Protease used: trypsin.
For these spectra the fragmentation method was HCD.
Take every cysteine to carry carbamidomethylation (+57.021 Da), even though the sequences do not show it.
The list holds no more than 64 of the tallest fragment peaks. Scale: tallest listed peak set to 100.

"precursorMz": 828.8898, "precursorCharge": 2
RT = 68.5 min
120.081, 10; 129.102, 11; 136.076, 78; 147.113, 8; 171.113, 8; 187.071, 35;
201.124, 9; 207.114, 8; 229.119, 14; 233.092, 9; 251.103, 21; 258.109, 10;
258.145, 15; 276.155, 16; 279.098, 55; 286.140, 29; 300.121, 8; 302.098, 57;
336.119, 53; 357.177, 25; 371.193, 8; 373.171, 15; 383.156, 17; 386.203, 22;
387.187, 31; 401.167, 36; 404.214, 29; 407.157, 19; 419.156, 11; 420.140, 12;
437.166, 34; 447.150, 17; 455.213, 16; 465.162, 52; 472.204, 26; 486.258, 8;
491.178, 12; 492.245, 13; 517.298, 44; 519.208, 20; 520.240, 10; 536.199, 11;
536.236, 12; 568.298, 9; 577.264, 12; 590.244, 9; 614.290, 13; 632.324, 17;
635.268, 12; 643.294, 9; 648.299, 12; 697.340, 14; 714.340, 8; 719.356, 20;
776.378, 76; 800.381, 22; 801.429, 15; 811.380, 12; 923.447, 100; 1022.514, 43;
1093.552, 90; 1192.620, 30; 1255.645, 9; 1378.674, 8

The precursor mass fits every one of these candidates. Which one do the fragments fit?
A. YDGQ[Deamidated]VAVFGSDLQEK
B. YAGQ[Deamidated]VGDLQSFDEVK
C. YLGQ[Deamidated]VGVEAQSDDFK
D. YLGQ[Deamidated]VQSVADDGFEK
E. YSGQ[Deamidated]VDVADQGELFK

Selected: A, YDGQ[Deamidated]VAVFGSDLQEK. Matched b and y ions per candidate: 16 for A, 3 for B, 1 for C, 2 for D and 4 for E.

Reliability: 99%
Assigned peaks:
147.113	y1
276.155	y2
404.214	y3
517.298	y4
632.324	y5
719.356	y6
776.378	y7
923.447	y8
1022.514	y9
1093.552	y10
1192.620	y11
1378.674	y13
279.098	b2
336.119	b3
465.162	b4
635.268	b6
129.102	y1-H2O
258.145	y2-H2O
386.203	y3-H2O
387.187	y3-NH3
447.150	b4-H2O
251.103	a2
437.166	a4
171.113	int VA
187.071	int GQ[Deamidated]
201.124	int Q[Deamidated]V-CO
229.119	int Q[Deamidated]V
258.109	int QE
286.140	int GQ[Deamidated]V
302.098	int DGQ[Deamidated]
357.177	int DLQ
371.193	int LQE
373.171	int GSDL
401.167	int DGQ[Deamidated]V
407.157	int FGSD
120.081	Imm-F
136.076	Imm-Y